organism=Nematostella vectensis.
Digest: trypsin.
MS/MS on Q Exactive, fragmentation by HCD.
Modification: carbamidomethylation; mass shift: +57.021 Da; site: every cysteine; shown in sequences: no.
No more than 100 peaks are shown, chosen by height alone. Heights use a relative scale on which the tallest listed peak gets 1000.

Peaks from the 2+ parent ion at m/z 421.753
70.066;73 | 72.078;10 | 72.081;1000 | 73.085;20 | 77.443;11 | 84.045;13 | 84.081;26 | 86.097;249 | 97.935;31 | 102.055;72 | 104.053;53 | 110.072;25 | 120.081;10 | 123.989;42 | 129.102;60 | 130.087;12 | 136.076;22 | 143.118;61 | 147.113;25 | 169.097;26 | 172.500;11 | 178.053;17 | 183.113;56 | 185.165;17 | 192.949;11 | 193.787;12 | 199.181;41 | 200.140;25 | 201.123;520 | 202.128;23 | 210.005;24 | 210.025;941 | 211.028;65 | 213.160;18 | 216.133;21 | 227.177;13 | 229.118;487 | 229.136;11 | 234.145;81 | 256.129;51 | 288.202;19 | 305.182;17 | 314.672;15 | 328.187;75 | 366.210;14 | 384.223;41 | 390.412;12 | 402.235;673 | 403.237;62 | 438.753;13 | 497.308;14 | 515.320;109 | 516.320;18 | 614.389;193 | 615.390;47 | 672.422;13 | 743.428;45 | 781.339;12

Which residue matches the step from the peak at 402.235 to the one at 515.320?
Delta = 113.085; match: leucine or isoleucine (L/I) (residue mass 113.084).

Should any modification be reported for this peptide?
None to report.

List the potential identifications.
1) VEVIPASK (confidence 0.99)

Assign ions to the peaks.
72.08 = immonium V; 402.24 = y4; 201.12 = a2; 229.12 = b2; 86.10 = immonium L/I; 614.39 = y6; 515.32 = y5; 234.15 = y2; 328.19 = b3; 70.07 = immonium P; 102.06 = immonium E; 403.24 = y4 13C; 129.10 = y1-H2O; 256.13 = internal-PAS; 615.39 = y6 13C; 743.43 = y7; 384.22 = y4-H2O; 84.08 = immonium K-NH3; 169.10 = internal-PA; 147.11 = y1; 202.13 = a2 13C; 216.13 = y2-H2O; 73.09 = immonium V 13C; 516.32 = y5 13C; 213.16 = internal-VI; 305.18 = y3; 185.17 = internal-VI-CO; 497.31 = y5-H2O; 84.05 = immonium E-H2O; 130.09 = y1-NH3

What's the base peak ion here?
m/z 72.081 corresponds to immonium V, i.e. the immonium ion of valine.

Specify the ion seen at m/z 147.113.
Ion: y1. m/z: 147.113. Corresponds to the last residue (K), charge 1+.